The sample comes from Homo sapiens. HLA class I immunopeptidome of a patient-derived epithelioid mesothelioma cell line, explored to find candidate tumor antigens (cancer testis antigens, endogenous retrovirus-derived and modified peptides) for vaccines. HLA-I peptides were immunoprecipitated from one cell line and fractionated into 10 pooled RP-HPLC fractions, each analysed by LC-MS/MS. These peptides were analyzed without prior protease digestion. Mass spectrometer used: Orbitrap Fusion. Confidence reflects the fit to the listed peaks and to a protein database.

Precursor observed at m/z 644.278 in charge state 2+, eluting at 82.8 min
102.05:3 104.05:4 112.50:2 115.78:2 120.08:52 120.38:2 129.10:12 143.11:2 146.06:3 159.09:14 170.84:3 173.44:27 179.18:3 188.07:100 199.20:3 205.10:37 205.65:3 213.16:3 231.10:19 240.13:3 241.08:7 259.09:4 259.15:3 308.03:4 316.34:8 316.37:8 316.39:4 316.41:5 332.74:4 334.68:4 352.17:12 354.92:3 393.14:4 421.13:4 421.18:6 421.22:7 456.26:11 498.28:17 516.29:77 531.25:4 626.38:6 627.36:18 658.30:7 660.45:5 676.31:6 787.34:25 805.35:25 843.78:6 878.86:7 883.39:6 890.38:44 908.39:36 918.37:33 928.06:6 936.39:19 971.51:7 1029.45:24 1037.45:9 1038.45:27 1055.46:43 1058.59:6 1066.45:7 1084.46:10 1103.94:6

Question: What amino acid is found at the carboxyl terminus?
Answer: Tryptophan, W.

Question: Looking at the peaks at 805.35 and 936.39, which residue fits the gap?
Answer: The peaks are 131.04 apart, matching methionine (M) with residue mass 131.04.

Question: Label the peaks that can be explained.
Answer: 205.10 = y1 | 352.17 = y2 | 1029.45 = y7 | 259.09 = b2 | 676.31 = b5 | 805.35 = b6 | 936.39 = b7 | 241.08 = b2-18 | 658.30 = b5-18 | 787.34 = b6-18 | 918.37 = b7-18 | 102.05 = a1 | 231.10 = a2 | 908.39 = a7 | 104.05 = immonium M | 120.08 = immonium F | 159.09 = immonium W

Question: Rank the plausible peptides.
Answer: EEFNREMFW
Probability: 99%

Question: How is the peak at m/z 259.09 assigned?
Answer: You are looking at b2 at m/z 259.09, which corresponds to the first 2 residues (EE), charge 1+.

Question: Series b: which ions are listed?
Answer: b2, b5, b6 and b7.

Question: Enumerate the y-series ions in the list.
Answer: y1, y2 and y7.

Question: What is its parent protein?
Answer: Cyclin-D1-binding protein 1 (CCNDBP1, O95273), residues 45 to 53.